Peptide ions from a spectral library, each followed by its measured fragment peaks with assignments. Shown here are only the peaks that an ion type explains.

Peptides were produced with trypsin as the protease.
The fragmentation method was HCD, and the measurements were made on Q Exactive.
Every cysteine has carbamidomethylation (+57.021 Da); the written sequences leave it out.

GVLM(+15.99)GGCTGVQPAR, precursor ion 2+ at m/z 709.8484
101.071 0.156 "imm(Q)"
129.103 0.805 "a2"
157.097 0.106 "b2"
175.119 0.325 "y1"
261.127 0.193 "int LM(+15.99)"
270.181 0.354 "b3"
318.148 0.063 "int LM(+15.99)G"
343.209 0.819 "y3"
417.217 0.122 "b4"
454.241 0.114 "y4-17"
471.267 0.439 "y4"
575.261 0.265 "y11^2"
599.800 0.120 "y12-64^2"
627.364 0.223 "y6"
631.804 0.316 "y12^2"
677.850 0.253 "precursor-64^2"
728.409 0.242 "y7"
888.438 0.161 "y8"
945.458 0.264 "y9"
1002.478 1.000 "y10"
1076.487 0.064 "b11"
1085.518 0.134 "y11-64"
1149.516 0.231 "y11"
Est. probability: 99%

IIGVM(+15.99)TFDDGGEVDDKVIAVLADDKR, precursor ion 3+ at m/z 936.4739
199.181 1.000 "a2"
227.175 0.511 "b2"
284.197 0.667 "b3"
303.214 0.842 "y2"
304.132 0.237 "int GVM(+15.99)"
355.271 0.388 "a4"
383.266 0.204 "b4"
417.216 0.256 "int IGVM(+15.99)"
530.303 0.187 "b5"
604.304 0.316 "y5"
717.390 0.508 "y6"
816.464 0.351 "y7"
861.088 0.242 "y24^3"
887.497 0.596 "y8"
898.782 0.212 "y25^3"
900.478 0.452 "y17^2"
930.477 0.183 "precursor-18^3"
957.995 0.347 "y18^2"
1000.584 0.555 "y9"
1015.508 0.587 "y19^2"
1089.040 0.532 "y20^2"
1099.656 0.236 "y10"
1130.550 0.210 "y21-18^2"
1139.565 0.869 "y21^2"
1181.084 0.300 "y22-64^2"
1204.578 0.167 "y22-17^2"
1213.086 0.897 "y22^2"
1259.134 0.298 "y24-64^2"
1291.138 0.905 "y24^2"
Est. probability: 99%

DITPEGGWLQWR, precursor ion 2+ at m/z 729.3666
101.072 0.070 "imm(Q)"
102.056 0.066 "imm(E)"
171.113 0.112 "int TP-28"
175.119 0.241 "y1"
187.144 0.187 "int IT-28"
199.108 0.207 "int TP"
201.124 0.608 "a2"
215.139 0.133 "int IT"
227.103 0.234 "int PE"
229.119 0.539 "b2"
242.150 0.065 "int LQ"
284.125 0.060 "int PEG"
330.166 0.166 "b3"
361.198 0.123 "y2"
489.258 0.103 "y3"
564.784 1.000 "y9^2"
602.341 0.105 "y4"
606.300 0.063 "y10-18^2"
615.306 0.267 "y10^2"
788.425 0.095 "y5"
845.442 0.095 "y6"
902.464 0.398 "y7"
1031.508 0.197 "y8"
1128.560 0.756 "y9"
1229.602 0.102 "y10"
Est. probability: 99%

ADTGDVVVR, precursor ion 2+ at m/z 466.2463
72.082 0.535 "imm(V)"
74.061 0.580 "imm(T)"
159.077 0.667 "a2"
175.119 0.577 "y1"
187.071 1.000 "b2"
256.092 0.056 "int DTG-18"
274.104 0.212 "int DTG"
274.187 0.313 "y2"
288.118 0.141 "b3"
364.208 0.314 "y7-18^2"
373.213 0.164 "y7^2"
373.256 0.491 "y3"
421.722 0.640 "y8-18^2"
457.239 0.239 "precursor-18^2"
472.324 0.601 "y4"
587.351 0.543 "y5"
644.373 0.925 "y6"
745.417 0.845 "y7"
Est. probability: 99%